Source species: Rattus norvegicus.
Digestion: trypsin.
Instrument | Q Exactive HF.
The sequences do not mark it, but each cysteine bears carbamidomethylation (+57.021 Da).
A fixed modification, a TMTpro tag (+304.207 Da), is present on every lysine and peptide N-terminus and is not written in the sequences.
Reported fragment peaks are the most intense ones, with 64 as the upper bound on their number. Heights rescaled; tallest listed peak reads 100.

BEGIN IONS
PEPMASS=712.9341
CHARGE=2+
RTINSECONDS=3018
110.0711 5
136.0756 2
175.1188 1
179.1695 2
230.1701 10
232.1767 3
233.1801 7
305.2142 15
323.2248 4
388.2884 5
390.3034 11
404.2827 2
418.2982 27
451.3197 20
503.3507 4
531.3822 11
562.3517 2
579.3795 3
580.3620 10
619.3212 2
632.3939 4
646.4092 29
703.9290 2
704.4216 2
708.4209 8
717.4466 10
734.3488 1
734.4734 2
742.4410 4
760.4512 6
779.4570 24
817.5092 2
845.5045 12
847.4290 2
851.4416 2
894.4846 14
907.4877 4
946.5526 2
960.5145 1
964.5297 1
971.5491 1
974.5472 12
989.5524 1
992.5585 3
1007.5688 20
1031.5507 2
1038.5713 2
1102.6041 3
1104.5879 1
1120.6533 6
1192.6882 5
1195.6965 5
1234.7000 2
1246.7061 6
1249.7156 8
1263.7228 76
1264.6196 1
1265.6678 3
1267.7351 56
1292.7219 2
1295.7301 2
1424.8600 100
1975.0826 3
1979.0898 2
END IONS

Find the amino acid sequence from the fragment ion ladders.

The uncharged mass of the precursor at m/z 712.9341 (2+) is 1423.854 Da.

y ladder from the C-terminus, baseline water + proton = 19.018:
y1 451.3197: +432.3019 = K(+304.21)
y2 580.3620: +129.0423 = E
y3 708.4209: +128.0589 = Q
y4 779.4570: +71.0361 = A
y5 894.4846: +115.0276 = D
y6 1007.5688: +113.0842 = L/I
How far from the last y ion to MH+? 417.29 = L/I with the terminal +304.21

b series read N-terminus first; origin at a proton (1.007):
b1 418.2982: +417.2909 = L/I with the terminal +304.21
b2 531.3822: +113.0840 = L/I
b3 646.4092: +115.0270 = D
b4 717.4466: +71.0374 = A
b5 845.5045: +128.0579 = Q
b6 974.5472: +129.0427 = E
The gap from the last b ion to the whole peptide (MH+, less water) is 432.30, which corresponds to K(+304.21)

With a calculated mass of 1423.853 Da, IIDAQEK is the matched peptide. The masses do not tell L from I, so that choice is not read from the ladders.

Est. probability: 0.99
Peak annotations: 305.21 [whole tag], 390.30 [a1], 418.30 [b1], 451.32 [y1], 531.38 [b2], 562.35 [y2-H2O], 580.36 [y2], 646.41 [b3], 703.93 [parent-H2O++], 704.42 [parent-NH3++], 708.42 [y3], 717.45 [b4], 779.46 [y4], 817.51 [a5], 845.50 [b5], 894.48 [y5], 946.55 [a6], 974.55 [b6], 989.55 [y6-H2O], 1007.57 [y6], 1424.86 [parent]
Apparently also in the isolation window: VVEQM[Oxidation]CVTQYQK (3+), giving 503.35 [b2], 579.38 [y2], 632.39 [b3], 742.44 [y3], 760.45 [b4], 907.49 [b5], 971.55 [y5]